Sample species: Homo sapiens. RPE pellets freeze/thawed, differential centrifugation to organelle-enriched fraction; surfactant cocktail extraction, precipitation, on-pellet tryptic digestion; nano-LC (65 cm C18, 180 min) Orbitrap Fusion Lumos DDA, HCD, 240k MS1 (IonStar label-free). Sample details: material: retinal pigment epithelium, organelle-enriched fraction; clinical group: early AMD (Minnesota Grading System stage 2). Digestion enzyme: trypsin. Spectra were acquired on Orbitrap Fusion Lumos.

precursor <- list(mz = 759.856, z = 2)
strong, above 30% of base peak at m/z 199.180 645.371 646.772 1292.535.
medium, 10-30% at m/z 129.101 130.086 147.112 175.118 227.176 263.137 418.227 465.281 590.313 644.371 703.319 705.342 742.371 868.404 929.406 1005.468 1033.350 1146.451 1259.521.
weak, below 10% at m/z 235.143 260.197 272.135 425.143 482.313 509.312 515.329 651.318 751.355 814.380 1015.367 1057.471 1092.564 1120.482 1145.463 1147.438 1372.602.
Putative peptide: LIGDDHYDSENIK
Probability correct: 99%
Mods: none; Calculated monoisotopic mass: 1517.6998 Da; Explained intensity: 55%; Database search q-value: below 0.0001; Protein match: Spectrin alpha chain, erythrocytic 1 (SPTA1, P02549); Residues: 542-554; Species: Homo sapiens; Observed mass: 1517.697 Da
Peak annotations:
199.180,a2
1292.535,y11
646.772,y11^2
147.112,y1
868.404,y7
1259.521,b11
703.319,y12^2
129.101,y1-18
590.313,y5
705.342,y6
1005.468,y8
227.176,b2
130.086,y1-17
929.406,b8
751.355,precursor-17^2
1120.482,y9
1372.602,b12
1145.463,b10
814.380,b7
260.197,y2
651.318,b6
425.143,int GDDH